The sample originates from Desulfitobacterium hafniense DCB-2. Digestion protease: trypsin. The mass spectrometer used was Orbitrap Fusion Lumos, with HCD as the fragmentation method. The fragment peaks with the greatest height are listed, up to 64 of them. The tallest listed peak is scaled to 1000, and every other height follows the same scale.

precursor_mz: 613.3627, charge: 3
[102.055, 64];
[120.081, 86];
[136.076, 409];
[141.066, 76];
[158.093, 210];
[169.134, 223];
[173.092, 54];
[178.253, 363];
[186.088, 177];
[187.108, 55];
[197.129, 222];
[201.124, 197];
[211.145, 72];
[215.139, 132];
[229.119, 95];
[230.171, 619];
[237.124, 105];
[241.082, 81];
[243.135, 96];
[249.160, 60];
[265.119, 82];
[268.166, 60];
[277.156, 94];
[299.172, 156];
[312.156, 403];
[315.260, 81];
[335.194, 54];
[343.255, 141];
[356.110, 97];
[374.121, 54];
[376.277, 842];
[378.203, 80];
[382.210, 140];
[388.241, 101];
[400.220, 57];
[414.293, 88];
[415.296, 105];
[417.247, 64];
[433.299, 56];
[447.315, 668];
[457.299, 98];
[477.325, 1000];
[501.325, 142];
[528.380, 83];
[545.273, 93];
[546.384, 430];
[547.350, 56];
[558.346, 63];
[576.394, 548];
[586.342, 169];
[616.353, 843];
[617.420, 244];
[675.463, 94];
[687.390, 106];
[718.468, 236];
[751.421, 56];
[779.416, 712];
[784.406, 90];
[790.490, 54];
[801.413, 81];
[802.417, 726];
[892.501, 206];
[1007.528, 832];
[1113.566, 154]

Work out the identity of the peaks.
376.277 = y1 +K[TMT6plex], 447.315 = y2 +A, 546.384 = y3 +V, 617.420 = y4 +A, 718.468 = y5 +T, 388.241 = b2 +[TMT6plex]-SA, 501.325 = b3 +L, 616.353 = b4 +D, 779.416 = b5 +Y, 892.501 = b6 +L, 1007.528 = b7 +D, 751.421 = a5, 173.092 = int(TA), 197.129 = int(IT-H2O), 201.124 = int(LD-CO), 215.139 = int(IT), 229.119 = int(LD), 249.160 = int(YL-CO), 277.156 = int(YL), 136.076 = Imm-Y, 230.171 = cleaved tag

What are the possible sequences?
[TMT6plex]-SALDYLDITAVAK[TMT6plex]
Confidence: 99%